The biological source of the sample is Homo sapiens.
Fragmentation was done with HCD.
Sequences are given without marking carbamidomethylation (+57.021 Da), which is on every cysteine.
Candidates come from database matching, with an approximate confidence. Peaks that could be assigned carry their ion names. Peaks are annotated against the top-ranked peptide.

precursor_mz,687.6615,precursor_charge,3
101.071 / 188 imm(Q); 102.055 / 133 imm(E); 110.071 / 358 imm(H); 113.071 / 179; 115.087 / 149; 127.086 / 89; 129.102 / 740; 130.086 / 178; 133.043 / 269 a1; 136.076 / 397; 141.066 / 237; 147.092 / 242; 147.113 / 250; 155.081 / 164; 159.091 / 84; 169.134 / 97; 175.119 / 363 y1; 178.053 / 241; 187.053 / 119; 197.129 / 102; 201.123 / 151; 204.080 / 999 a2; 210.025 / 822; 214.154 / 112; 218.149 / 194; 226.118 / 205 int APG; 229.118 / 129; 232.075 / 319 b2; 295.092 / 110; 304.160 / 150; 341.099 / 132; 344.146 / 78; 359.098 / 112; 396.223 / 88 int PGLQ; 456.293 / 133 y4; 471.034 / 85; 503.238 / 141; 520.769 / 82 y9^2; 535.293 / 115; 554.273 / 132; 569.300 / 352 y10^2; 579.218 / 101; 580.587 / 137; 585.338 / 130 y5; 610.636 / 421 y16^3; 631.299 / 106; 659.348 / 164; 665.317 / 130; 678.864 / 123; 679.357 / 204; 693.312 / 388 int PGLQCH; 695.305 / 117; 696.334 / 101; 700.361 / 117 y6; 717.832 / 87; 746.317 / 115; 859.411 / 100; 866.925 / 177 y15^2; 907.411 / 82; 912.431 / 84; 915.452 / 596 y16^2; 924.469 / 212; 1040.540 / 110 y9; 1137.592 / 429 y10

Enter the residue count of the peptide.
18 residues in total.

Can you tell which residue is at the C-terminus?
R, that is, arginine.

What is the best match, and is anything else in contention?
CAPGLQCHPPKDDEAPLR, probability 0.99